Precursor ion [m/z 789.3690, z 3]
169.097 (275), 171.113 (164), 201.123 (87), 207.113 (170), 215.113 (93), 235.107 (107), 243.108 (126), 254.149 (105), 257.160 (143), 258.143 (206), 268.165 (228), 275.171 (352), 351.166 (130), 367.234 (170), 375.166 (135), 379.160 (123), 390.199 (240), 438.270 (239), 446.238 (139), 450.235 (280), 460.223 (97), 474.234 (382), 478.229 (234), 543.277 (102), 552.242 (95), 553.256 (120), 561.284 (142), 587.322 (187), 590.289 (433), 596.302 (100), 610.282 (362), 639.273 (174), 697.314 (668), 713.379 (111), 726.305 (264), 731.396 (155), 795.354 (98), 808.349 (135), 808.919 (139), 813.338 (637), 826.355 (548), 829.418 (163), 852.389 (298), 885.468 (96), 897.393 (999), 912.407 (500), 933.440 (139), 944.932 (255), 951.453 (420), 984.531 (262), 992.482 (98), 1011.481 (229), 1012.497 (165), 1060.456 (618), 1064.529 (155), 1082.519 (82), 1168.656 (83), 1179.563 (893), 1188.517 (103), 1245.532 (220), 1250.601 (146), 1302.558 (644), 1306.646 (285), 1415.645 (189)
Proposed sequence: VASGYPGYGVIGGGAYAESGYDQK (confidence 99%)
Mods: none; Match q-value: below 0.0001; From protein: Uncharacterized protein (NEZAVI_LOCUS13122, A0A9P0MRR1); Taxon: Nezara viridula; Neutral mass: 2365.085 Da
Ions assigned:
- 171.113: b2
- 207.113: int. AY-CO
- 235.107: int. AY
- 243.108: int. GGGA
- 257.160: y2-H2O
- 258.143: b3
- 275.171: y2
- 375.166: int. GYPG
- 379.160: int. ASGY
- 390.199: y3
- 450.235: a5
- 460.223: b5-H2O
- 474.234: int. PGYGV
- 478.229: b5
- 553.256: y4
- 587.322: int. PGYGVI
- 610.282: y5
- 697.314: y6
- 795.354: b8
- 808.349: y7-H2O
- 826.355: y7
- 852.389: b9
- 897.393: y8
- 933.440: b10-H2O
- 944.932: y19^2
- 951.453: b10
- 1060.456: y9
- 1064.529: b11
- 1188.517: y11
- 1245.532: y12
- 1302.558: y13
- 1306.646: b15
- 1415.645: y14

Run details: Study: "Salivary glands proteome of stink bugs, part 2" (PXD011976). Source species: Nezara viridula. Sample conditions: material: salivary glands; sex and stage: mature female; extract: soluble protein extract, trypsin digest. Digest: trypsin. Data acquired on Q Exactive Plus.